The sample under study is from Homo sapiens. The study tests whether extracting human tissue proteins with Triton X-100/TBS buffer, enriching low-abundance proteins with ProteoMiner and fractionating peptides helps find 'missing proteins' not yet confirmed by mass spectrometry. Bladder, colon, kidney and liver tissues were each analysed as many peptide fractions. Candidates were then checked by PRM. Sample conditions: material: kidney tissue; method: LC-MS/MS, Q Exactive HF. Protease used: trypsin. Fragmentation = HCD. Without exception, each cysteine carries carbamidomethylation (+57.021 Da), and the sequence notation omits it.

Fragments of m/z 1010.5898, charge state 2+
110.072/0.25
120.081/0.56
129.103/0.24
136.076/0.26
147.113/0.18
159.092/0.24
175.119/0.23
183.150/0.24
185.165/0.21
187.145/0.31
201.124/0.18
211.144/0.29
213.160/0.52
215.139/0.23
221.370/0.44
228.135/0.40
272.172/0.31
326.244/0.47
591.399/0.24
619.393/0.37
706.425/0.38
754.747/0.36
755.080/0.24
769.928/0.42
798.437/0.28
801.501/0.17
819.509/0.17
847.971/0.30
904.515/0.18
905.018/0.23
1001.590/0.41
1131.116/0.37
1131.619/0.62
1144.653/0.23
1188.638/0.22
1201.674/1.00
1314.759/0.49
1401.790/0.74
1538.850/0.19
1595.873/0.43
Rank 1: LVIVGHSLGGGAAALLATMLR
Assignment confidence: probable
Lower-ranked matches: none found
PTMs: none
Chemical formula: C90H158N26O24S
Monoisotopic mass: 2019.1663 Da
Precursor mass error: -0.6 ppm
Bond coverage: 9 of 20
Source protein: Diacylglycerol lipase-beta (DAGLB, Q8NCG7)
Species: Homo sapiens
Neutral mass: 2019.165 Da
Stretches of unproven order: L1-V2, G10-L20
Peak assignments:
110.072/0.25 "imm(H)"
120.081/0.56 "unknown"
129.103/0.24 "unknown"
136.076/0.26 "unknown"
147.113/0.18 "unknown"
159.092/0.24 "unknown"
175.119/0.23 "y1"
183.150/0.24 "unknown"
185.165/0.21 "a2"
187.145/0.31 "unknown"
201.124/0.18 "internal-SL"
211.144/0.29 "unknown"
213.160/0.52 "b2"
215.139/0.23 "unknown"
221.370/0.44 "unknown"
228.135/0.40 "internal-LGG"
272.172/0.31 "unknown"
326.244/0.47 "b3"
591.399/0.24 "a6"
619.393/0.37 "b6"
706.425/0.38 "b7"
754.747/0.36 "unknown"
755.080/0.24 "unknown"
769.928/0.42 "y16(2+)"
798.437/0.28 "y17(2+)"
801.501/0.17 "b8-H2O"
819.509/0.17 "b8"
847.971/0.30 "y18(2+)"
904.515/0.18 "y19(2+)"
905.018/0.23 "y19(2+)+i"
1001.590/0.41 "prec-H2O(2+)"
1131.116/0.37 "unknown"
1131.619/0.62 "unknown"
1144.653/0.23 "y12"
1188.638/0.22 "unknown"
1201.674/1.00 "y13"
1314.759/0.49 "y14"
1401.790/0.74 "y15"
1538.850/0.19 "y16"
1595.873/0.43 "y17"